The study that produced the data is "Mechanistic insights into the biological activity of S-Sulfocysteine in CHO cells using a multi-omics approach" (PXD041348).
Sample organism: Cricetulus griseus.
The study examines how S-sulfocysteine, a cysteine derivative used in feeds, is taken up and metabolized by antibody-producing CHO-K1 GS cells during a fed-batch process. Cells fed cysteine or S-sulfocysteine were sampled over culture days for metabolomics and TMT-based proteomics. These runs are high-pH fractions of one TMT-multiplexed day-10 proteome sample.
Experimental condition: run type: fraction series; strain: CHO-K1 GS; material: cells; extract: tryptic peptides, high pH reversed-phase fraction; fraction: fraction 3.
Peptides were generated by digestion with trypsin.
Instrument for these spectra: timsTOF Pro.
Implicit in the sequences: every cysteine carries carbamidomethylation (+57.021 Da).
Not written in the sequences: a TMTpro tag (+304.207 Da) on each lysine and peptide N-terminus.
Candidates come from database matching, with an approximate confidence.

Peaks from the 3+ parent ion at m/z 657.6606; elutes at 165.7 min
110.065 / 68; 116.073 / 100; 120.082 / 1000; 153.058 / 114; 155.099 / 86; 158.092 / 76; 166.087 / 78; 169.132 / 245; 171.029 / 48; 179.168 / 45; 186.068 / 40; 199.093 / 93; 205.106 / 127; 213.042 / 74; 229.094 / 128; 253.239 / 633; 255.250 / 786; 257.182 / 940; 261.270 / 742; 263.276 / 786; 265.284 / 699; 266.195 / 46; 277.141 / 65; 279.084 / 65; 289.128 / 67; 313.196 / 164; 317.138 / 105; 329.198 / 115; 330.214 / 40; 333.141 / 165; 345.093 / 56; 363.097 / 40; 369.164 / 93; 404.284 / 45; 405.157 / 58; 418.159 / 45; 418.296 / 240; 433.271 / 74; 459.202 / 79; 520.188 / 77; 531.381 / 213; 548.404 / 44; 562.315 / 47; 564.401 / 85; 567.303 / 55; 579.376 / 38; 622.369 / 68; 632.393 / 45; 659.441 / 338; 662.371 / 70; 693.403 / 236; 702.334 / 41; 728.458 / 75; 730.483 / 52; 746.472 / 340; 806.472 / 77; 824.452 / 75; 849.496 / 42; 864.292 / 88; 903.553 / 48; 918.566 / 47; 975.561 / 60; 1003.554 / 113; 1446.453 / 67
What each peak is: 166.087 (y(1)+); 418.296 (b(1)+); 531.381 (b(2)+); 659.441 (b(3)+); 746.472 (b(4)+); 1003.554 (b(6)+); 728.458 (b(4)-H2O+); 975.561 (a(6)+); 363.097 (internal CDS); 405.157 (internal CPF); 520.188 (internal PFCD); 120.082 (immonium F)
Top hit: LLQSPCPFCDSPVF, 90%
Modifications: only the fixed ones
Monoisotopic mass: 1969.9602 Da
Backbone bonds with an ion: 6 of 13
Neutral mass: 1969.960 Da
Stretches of unproven order: P5-C6, P7-V13